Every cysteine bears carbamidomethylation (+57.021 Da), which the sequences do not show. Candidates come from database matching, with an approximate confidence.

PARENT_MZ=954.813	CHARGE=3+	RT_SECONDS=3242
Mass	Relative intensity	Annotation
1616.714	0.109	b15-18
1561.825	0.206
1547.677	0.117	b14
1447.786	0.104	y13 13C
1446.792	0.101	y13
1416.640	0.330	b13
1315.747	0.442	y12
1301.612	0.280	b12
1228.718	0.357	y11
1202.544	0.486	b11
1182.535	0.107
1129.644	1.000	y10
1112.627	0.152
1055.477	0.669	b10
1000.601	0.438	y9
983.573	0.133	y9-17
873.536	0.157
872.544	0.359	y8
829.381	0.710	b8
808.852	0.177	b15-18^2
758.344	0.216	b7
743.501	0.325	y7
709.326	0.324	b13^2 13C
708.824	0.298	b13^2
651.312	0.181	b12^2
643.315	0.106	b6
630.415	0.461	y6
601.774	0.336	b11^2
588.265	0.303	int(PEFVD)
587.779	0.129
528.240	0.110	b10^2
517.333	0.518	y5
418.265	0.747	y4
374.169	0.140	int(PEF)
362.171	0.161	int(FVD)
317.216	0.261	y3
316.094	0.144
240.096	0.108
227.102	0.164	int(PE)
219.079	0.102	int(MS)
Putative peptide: YASIHADAPEFVDMSVEQEILVTGIK - secure, 99%
Mods: none | Molecular formula: C128H200N30O42S | Theoretical neutral mass: 2861.4157 Da | Intensity explained: 91% | Bond coverage: 17 of 25 | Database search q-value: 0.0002 | Precursor neutral mass: 2861.417 Da | Residues the ladder does not order: Y1-A6, P9-E10, G24-K26

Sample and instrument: The proteins underwent trypsin digestion. The experiment used Q Exactive Plus as its mass spectrometer.